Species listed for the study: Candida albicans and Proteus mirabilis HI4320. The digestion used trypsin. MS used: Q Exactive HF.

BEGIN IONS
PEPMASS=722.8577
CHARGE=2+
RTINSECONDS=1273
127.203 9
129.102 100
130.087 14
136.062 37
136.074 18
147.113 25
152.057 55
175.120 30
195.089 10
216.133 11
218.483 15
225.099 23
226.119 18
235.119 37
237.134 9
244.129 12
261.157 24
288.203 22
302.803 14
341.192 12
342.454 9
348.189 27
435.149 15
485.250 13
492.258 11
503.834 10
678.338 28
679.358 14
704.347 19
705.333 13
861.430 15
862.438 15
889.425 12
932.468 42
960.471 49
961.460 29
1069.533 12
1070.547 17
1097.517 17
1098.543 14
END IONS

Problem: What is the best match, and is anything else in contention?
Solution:
1. ATYRPNWAHSNK (confidence 0.99)

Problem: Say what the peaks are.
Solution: y1-H2O at 129.102 | y1-NH3 at 130.087 | imm(Y) at 136.074 | y1 at 147.113 | y2-NH3 at 244.129 | y2 at 261.157 | y3 at 348.189 | y4 at 485.250 | b4 at 492.258 | y11-H2O^2+ at 678.338 | b7 at 889.425 | b8 at 960.471 | a9 at 1069.533 | b9 at 1097.517

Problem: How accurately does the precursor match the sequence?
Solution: The calculated m/z equals 722.8576; accordingly, the error equals +0.1 ppm.

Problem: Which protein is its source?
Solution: Ubiquinol oxidase subunit 2 (cyoA, B4EU46, Proteus mirabilis), residues 76 to 87.

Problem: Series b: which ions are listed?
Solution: b4, b7, b8 and b9.

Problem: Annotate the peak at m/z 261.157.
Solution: The peak at m/z 261.157 comes from y2, that is, the last 2 residues (NK), charge 1+.